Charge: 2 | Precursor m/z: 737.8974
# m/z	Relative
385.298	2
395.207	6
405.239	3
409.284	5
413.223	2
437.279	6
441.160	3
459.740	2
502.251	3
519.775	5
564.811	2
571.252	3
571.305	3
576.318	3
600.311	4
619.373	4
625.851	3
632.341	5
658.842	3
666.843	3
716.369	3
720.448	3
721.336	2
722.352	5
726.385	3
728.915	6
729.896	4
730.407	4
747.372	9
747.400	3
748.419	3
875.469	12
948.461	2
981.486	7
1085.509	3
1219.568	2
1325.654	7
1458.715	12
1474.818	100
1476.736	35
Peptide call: [-17.0265]-QIVLYKDGEGTLR, 90%
Formula: C66H107N17O21
Theoretical neutral mass: 1473.7827 Da
Precursor error: -1.7 ppm
Explained intensity: 18%
Measured neutral mass: 1473.780 Da
Residues whose order the peaks leave open: Q1-I2, G8-R13
Fragment assignments:
- y8, 875.469
- y7, 747.372
- precursor-H2O²⁺, 728.915
- b4, 437.279
- y9²⁺, 519.775
- a4, 409.284
- y6, 632.341
- y10²⁺, 576.318
- y11²⁺, 625.851
- b7-H2O²⁺, 413.223

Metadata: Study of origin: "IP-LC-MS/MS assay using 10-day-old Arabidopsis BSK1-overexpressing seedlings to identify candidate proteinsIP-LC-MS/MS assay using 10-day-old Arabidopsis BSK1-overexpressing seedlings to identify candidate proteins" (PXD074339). The origin of the sample is Arabidopsis thaliana. Sample conditions: material: seedlings; time: 10 days; extract: anti-GFP immunoprecipitation. Digestion of the proteins employed trypsin. The measurements used timsTOF Pro as the mass spectrometer and CID for fragmentation.